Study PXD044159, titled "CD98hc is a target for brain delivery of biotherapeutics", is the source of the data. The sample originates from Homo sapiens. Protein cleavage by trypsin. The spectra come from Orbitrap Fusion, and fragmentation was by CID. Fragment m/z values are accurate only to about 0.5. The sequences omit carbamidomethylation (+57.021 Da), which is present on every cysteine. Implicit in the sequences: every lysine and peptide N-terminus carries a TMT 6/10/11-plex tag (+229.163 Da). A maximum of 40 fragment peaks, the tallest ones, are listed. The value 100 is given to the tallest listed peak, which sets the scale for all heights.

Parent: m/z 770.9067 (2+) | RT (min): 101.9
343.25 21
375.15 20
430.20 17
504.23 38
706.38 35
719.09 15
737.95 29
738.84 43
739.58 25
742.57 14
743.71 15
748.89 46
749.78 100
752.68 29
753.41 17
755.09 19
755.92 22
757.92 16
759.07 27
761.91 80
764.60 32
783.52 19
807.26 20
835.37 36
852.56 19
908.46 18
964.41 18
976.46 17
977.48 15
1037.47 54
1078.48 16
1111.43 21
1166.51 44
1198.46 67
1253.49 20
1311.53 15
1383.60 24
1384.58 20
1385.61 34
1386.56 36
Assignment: LSFETTEESLR (0.99)
Error: +0.3 ppm
Explained intensity: 43%
Bond coverage: 9 of 10
Neutral mass: 1539.799 Da
Cleavage: one end was not made by the enzyme
Residues the ladder does not order: L10-R11
Interpreted peaks:
343.25 21 b1
375.15 20 y3
430.20 17 b2
504.23 38 y4
706.38 35 b4
719.09 15 ?
737.95 29 ?
738.84 43 ?
739.58 25 ?
742.57 14 ?
743.71 15 ?
748.89 46 ?
749.78 100 ?
752.68 29 ?
753.41 17 ?
755.09 19 ?
755.92 22 ?
757.92 16 ?
759.07 27 ?
761.91 80 p-H2O^2
764.60 32 ?
783.52 19 ?
807.26 20 b5
835.37 36 y7
852.56 19 ?
908.46 18 b6
964.41 18 y8
976.46 17 ?
977.48 15 ?
1037.47 54 b7
1078.48 16 ?
1111.43 21 y9
1166.51 44 b8
1198.46 67 y10
1253.49 20 b9
1311.53 15 ?
1383.60 24 ?
1384.58 20 ?
1385.61 34 ?
1386.56 36 ?